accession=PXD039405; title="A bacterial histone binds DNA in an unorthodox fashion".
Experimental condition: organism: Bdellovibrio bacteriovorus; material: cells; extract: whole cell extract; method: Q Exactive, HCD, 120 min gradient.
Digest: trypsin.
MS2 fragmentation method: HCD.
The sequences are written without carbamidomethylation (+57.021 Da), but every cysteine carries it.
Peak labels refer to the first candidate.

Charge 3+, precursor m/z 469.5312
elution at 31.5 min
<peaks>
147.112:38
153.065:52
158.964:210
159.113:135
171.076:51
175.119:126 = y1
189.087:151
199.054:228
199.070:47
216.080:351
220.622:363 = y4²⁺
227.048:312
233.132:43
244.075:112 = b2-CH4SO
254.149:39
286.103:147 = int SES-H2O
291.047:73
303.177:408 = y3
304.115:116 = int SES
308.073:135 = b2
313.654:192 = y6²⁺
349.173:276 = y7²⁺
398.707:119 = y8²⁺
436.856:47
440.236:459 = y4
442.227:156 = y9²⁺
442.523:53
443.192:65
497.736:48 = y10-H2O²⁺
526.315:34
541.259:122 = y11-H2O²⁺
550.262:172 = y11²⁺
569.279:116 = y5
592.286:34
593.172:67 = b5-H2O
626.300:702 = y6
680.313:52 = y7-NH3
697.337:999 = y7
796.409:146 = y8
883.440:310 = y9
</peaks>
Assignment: CM(ox)SESVAGEHGAR 99%
PTMs: oxidation on M2
Elemental formula: C53H87N19O22S2
Monoisotopic mass: 1405.5714 Da
Matched intensity: 73%
Bond coverage: 9 of 12
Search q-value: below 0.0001
Observed mass: 1405.572 Da
Residues the ladder does not order: C1-M2, S3-E4, G11-A12